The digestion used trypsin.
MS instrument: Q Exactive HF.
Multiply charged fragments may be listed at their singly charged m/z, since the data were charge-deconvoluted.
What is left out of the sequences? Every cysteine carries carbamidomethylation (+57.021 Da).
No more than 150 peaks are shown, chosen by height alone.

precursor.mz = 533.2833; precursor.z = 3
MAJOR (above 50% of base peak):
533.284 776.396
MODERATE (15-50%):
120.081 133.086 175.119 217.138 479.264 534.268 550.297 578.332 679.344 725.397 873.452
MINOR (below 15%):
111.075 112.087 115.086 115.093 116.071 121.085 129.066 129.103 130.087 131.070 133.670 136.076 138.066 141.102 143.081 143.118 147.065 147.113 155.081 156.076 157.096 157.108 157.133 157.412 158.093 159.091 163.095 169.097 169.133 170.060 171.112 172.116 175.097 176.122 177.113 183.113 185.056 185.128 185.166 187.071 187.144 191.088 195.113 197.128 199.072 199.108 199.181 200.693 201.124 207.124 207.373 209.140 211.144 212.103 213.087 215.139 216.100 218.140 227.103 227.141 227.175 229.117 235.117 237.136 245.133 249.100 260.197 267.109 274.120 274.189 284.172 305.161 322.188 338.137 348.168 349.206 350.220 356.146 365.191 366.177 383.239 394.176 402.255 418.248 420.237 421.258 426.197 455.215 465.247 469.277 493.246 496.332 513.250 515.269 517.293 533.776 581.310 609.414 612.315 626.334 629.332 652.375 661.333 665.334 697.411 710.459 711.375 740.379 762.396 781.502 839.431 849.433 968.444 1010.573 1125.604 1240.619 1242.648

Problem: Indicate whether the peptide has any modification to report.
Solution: No.

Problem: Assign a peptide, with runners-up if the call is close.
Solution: {"IVHEVFPPEEVFR": 0.99}

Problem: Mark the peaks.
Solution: [(175.12, "y1"), (322.19, "y2"), (421.26, "y3"), (550.30, "y4"), (679.34, "y5"), (776.40, "y6"), (873.45, "y7"), (350.22, "b3"), (479.26, "b4"), (578.33, "b5"), (725.40, "b6"), (157.11, "y1-H2O"), (158.09, "y1-NH3"), (305.16, "y2-NH3"), (661.33, "y5-H2O"), (185.17, "a2"), (697.41, "a6"), (533.28, "parent^3"), (195.11, "internal-PP"), (199.11, "internal-PE-CO"), (201.12, "internal-EV-CO"), (209.14, "internal-VH-CO"), (227.10, "internal-PE"), (229.12, "internal-EV"), (237.14, "internal-VH"), (249.10, "internal-HE-H2O"), (267.11, "internal-HE"), (338.14, "internal-PEE-H2O"), (348.17, "internal-VHE-H2O"), (356.15, "internal-PEE"), (366.18, "internal-VHE"), (455.22, "internal-PEEV"), (465.25, "internal-VHEV"), (513.25, "internal-HEVF"), (112.09, "immonium R-NH3"), (120.08, "immonium F"), (121.09, "immonium F M+1"), (176.12, "y1 M+1")]

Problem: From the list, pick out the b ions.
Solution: b3, b4, b5 and b6.

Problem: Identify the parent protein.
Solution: Glucose-6-phosphate 1-dehydrogenase (zwf, A0ABY3ZA83), residues 184 to 196.

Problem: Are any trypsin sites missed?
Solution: Missed sites: 0.

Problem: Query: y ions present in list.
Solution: y1, y2, y3, y4, y5, y6 and y7.